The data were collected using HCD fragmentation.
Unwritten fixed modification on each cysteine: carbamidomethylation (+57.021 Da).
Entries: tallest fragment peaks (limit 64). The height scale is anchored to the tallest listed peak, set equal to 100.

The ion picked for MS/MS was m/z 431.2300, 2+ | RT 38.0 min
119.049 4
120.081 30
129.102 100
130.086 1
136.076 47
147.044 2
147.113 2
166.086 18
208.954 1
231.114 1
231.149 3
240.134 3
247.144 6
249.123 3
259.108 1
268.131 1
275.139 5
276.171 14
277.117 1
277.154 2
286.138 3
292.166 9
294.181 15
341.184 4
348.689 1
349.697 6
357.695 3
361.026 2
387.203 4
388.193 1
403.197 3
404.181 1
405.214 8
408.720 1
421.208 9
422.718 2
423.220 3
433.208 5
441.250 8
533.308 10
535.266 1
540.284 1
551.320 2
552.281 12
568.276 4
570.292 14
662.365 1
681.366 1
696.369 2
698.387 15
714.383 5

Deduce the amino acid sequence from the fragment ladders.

With a charge of 2+, the precursor at m/z 431.2300 amounts to 860.445 Da as a neutral molecule.

y series, C-terminal residue first, counted from water plus a proton (19.018):
y1 166.086: +147.068 = F
y2 294.181: +128.095 = K
y3 441.250: +147.069 = F
y4 570.292: +129.042 = E
y5 698.387: +128.095 = K
From: last y ion; to: whole peptide (MH+); difference: 163.07 = Y

We read the b series from the N-terminus, starting from a proton (1.007):
b2 292.166: +291.159 = a gap that may be K + Y (this step gives no order)
b3 421.208: +129.042 = E
b4 568.276: +147.068 = F
b5 696.369: +128.093 = K
How far from the last b ion to MH+ minus water? 147.07 = F

The sequence assigned to this spectrum is YKEFKF, and its computed mass is 860.443 Da.

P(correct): 98%
Peak annotations: y1+ at 166.086, y2+ at 294.181, y3+ at 441.250, y4+ at 570.292, y5+ at 698.387, y5++ at 349.697, b2+ at 292.166, b3+ at 421.208, b4+ at 568.276, b5+ at 696.369, b5++ at 348.689, y2-H2O+ at 276.171, y2-NH3+ at 277.154, y4-H2O+ at 552.281, y5-NH3+ at 681.366, y5-NH3++ at 341.184, b2-NH3+ at 275.139, b3-H2O+ at 403.197, b3-NH3+ at 404.181, a4+ at 540.284, precursor-NH3++ at 422.718, internal EF-CO at 249.123, internal EF-H2O at 259.108, internal EF at 277.117, internal KEF-H2O at 387.203, internal KEF at 405.214, internal KEFK at 533.308, F immonium at 120.081, Y immonium at 136.076